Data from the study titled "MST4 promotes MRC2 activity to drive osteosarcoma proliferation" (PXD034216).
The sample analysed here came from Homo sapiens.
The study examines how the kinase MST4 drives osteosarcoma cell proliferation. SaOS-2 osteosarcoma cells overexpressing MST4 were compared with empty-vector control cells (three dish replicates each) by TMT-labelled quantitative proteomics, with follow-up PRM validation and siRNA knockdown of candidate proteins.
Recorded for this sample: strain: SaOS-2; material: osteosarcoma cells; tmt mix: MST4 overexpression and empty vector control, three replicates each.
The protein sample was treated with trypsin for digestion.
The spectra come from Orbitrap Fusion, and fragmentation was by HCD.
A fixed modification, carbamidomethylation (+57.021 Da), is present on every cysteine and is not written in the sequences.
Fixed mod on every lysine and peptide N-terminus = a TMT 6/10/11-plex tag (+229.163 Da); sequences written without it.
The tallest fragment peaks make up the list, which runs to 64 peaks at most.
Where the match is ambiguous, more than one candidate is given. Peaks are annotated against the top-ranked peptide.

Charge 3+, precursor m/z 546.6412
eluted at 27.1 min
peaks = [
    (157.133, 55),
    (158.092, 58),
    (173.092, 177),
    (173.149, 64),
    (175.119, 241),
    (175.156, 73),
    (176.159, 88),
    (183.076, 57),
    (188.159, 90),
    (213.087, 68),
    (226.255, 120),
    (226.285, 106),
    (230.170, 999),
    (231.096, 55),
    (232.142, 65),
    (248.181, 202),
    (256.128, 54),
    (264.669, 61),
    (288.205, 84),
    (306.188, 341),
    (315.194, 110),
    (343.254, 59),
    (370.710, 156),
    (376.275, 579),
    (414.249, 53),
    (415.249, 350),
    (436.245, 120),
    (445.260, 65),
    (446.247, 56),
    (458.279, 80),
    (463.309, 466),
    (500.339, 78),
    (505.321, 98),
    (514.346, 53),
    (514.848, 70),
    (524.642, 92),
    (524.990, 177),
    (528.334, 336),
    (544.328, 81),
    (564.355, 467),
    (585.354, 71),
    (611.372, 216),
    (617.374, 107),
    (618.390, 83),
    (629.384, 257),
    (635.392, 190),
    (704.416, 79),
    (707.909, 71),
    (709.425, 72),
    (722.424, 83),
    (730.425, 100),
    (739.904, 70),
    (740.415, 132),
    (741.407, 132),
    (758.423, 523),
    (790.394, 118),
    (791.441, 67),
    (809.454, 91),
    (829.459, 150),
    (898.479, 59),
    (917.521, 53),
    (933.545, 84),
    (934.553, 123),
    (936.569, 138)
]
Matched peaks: 376.275 -> y(1) +K, 463.309 -> y(2) +S, 564.355 -> y(3) +T, 635.392 -> y(4) +A, 722.424 -> y(5) +S, 809.454 -> y(6) +S, 415.249 -> b(2) +GQ, 528.334 -> b(3) +L, 629.384 -> b(4) +T, 758.423 -> b(5) +E, 829.459 -> b(6) +A, 704.416 -> y(5)-H2O, 791.441 -> y(6)-H2O, 611.372 -> b(4)-H2O, 740.415 -> b(5)-H2O, 898.479 -> b(7)-H2O, 500.339 -> a(3), 730.425 -> a(5), 173.092 -> int(AT), 213.087 -> int(TE-H2O), 231.096 -> int(TE), 230.170 -> tag ion
ID: GQLTEASSATSK
Probability correct: 99%
PTMs: only the fixed ones
Calculated mass: 1636.9038 Da
Mass error: -1.2 ppm
Bond coverage: 10 of 11
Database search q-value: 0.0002
Observed mass: 1636.902 Da
Residues whose order the peaks leave open: G1-Q2